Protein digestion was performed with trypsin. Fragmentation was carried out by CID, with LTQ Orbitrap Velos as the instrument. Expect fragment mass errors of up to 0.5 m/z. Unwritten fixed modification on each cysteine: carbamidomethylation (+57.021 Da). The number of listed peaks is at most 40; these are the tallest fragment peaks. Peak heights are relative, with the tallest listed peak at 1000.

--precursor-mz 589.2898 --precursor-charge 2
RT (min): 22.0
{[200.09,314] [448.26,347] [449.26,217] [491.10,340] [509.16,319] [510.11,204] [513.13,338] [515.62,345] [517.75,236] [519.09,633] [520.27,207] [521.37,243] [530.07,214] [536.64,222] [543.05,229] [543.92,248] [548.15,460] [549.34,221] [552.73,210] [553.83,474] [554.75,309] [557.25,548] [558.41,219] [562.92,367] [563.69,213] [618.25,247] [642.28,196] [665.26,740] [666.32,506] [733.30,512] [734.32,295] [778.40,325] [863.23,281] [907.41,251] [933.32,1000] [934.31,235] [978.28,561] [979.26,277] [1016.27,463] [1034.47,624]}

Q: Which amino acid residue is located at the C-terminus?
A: Arginine, i.e. R.

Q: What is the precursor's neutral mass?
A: 1176.565 Da, where the mass equals 2 times (m/z − 1.00728).

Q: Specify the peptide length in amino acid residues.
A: It contains 11 residues.

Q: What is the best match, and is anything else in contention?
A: AQAEISSSQTR
Estimated confidence: very strong

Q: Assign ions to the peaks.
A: {"665.26": "y6", "978.28": "y9", "553.83": "y10^2", "491.10": "y4", "513.13": "b5", "778.40": "y7", "200.09": "b2", "979.26": "y9 13C", "907.41": "y8"}

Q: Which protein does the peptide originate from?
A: Mechanosensitive channel protein, intermediate (Smaller, MscS-like) conductance, K+ efflux (kefA, Q88CW3), residues 153 to 163.

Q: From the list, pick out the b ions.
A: b2 and b5.

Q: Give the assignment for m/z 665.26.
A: The ion y6 accounts for m/z 665.26: the last 6 residues (SSSQTR), charge 1+.